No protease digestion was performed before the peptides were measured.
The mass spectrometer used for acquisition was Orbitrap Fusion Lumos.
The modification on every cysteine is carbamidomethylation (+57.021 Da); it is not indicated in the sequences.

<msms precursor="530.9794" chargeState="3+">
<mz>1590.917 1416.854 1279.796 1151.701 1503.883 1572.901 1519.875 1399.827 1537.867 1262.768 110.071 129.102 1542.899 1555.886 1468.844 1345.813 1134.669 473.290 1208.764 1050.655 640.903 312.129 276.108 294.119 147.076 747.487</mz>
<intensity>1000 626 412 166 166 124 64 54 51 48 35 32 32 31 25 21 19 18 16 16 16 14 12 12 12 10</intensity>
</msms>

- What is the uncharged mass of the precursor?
  1589.916 Da, obtained as 3 × (m/z − 1.00728).

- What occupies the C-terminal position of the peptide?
  It is alanine (A).

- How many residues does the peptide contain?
  It contains 13 residues.

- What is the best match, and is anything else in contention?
  SSHKTFRIKRFLA [99%]

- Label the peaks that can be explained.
  1590.917 is precursor | 1416.854 is y11 | 1279.796 is y10 | 1151.701 is y9 | 1503.883 is y12 | 1399.827 is y11-NH3 | 1262.768 is y10-NH3 | 110.071 is H immonium | 1134.669 is y9-NH3 | 1050.655 is y8 | 312.129 is b3 | 294.119 is b3-H2O | 147.076 is a2 | 747.487 is y6

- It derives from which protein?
  Large ribosomal subunit protein eL39 (RPL39, P62891, Homo sapiens), residues 2 to 14.

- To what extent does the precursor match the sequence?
  That is an error of +0.6 ppm, since the calculated m/z is 530.9791.

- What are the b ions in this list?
  b3.

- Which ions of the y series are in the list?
  y6, y8, y9, y10, y11 and y12.